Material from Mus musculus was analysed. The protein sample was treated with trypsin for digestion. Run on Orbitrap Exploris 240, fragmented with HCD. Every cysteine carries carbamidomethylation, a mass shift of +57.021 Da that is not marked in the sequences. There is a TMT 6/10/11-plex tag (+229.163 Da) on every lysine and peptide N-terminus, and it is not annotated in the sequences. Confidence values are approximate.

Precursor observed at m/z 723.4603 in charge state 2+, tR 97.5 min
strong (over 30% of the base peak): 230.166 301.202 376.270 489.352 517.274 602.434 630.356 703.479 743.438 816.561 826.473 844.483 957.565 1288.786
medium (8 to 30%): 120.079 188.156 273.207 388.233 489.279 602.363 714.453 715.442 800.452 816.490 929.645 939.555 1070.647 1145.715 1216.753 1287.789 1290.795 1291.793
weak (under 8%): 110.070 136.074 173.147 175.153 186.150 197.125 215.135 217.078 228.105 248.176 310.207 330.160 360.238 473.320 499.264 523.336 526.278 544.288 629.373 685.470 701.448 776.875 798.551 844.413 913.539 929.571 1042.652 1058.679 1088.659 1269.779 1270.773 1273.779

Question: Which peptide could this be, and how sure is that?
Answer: ASELLTLLK (confidence 99%)

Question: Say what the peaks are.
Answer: {"230.166": "intact tag", "517.274": "b3", "630.356": "b4", "743.438": "b5", "844.483": "b6", "376.270": "y1", "703.479": "y4", "489.352": "y2", "816.561": "y5", "957.565": "b7", "602.434": "y3", "826.473": "b6-H2O", "301.202": "b1", "939.555": "b7-H2O", "489.279": "a3", "1070.647": "b8", "602.363": "a4", "273.207": "a1", "1145.715": "y8", "388.233": "b2", "929.645": "y6", "714.453": "parent-H2O(2+)", "715.442": "a5", "816.490": "a6", "1058.679": "y7", "360.238": "a2", "929.571": "a7", "330.160": "int(SEL)", "217.078": "int(SE)", "197.125": "int(LT-H2O)", "215.135": "int(LT)", "798.551": "y5-H2O", "499.264": "b3-H2O", "1042.652": "a8", "685.470": "y4-H2O"}

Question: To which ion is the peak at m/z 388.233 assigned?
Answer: You are looking at b2 at m/z 388.233, which corresponds to the first 2 residues (AS), charge 1+.

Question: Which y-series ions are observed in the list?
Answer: y1, y2, y3, y4, y5, y6, y7 and y8.